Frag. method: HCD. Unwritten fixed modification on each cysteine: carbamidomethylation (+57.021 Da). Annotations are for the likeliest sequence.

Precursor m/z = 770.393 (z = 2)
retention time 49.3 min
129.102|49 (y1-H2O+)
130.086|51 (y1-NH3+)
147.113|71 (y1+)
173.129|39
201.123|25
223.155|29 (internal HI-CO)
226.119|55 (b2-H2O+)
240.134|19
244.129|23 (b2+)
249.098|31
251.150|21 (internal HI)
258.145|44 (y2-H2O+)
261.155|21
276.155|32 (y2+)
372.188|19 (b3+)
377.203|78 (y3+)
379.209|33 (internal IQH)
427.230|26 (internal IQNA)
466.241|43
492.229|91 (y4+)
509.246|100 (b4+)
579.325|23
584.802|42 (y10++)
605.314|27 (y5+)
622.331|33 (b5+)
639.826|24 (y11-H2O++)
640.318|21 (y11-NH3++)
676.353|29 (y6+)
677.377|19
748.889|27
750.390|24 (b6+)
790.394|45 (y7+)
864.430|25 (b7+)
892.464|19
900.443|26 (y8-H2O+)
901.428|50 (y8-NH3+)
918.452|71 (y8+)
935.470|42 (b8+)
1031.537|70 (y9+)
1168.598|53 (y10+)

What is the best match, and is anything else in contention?
[+43.0058]-SIQHIQNAIDTEK 0.99

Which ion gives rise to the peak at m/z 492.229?
It is y4+ at m/z 492.229: the last 4 residues (DTEK), charge 1+.

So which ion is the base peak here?
m/z 509.246 is identified as b4+, representing the first 4 residues (SIQH), charge 1+.

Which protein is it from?
ATP synthase peripheral stalk subunit b, mitochondrial (ATP5PB, P24539), residues 142 to 154.

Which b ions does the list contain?
b2, b3, b4, b5, b6, b7 and b8.